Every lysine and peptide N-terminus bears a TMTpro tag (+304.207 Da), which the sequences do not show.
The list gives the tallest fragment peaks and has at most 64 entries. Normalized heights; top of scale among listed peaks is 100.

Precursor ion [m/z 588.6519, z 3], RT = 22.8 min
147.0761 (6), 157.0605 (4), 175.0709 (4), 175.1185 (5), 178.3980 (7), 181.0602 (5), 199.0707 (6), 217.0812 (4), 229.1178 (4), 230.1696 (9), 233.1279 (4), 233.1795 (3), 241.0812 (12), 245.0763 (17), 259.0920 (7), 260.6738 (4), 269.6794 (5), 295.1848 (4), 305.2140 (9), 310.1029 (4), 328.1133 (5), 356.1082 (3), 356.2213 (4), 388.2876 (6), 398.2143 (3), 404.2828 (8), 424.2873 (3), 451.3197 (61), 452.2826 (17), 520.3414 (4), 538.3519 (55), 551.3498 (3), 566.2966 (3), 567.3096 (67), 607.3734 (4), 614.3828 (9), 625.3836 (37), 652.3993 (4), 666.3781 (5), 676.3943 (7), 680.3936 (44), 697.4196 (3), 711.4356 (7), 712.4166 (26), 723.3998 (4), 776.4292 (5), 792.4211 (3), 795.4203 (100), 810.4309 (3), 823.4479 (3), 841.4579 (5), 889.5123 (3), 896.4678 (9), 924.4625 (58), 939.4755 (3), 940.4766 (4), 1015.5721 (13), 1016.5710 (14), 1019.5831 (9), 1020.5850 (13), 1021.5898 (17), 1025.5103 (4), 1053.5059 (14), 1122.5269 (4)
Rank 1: VFDGSENPYK (confident)
Mods: only the fixed ones
Theoretical neutral mass: 1762.9387 Da
Error: -2.7 ppm
Cleavages seen: 9 of 9
Taxon: Saccharomyces cerevisiae
Neutral mass: 1762.934 Da
Residues whose order the peaks leave open: none
Annotation: y1 at 451.32, y2 at 614.38, whole tag at 305.21, b1 at 404.28, y3 at 711.44, b3 at 666.38, b4 at 723.40, y3(2+) at 356.22, b5 at 810.43, b2 at 551.35, b6 at 939.48, b5-H2O at 792.42
Probably co-isolated: FDLDEESSSK (3+, m/z 588.98): y2 at 538.35, b2 at 567.31, y3 at 625.38, b3 at 680.39, y4 at 712.42, b4 at 795.42, y5 at 841.46, b5 at 924.46, b6 at 1053.51

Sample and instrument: The sample derives from Saccharomyces cerevisiae. Sample conditions: strain: W303; material: cells; genotype: wild type; medium: YEPD (yeast extract, peptone, glucose); method: TMT isobaric labelling. Proteolytic enzyme: trypsin. Ions fragmented via HCD.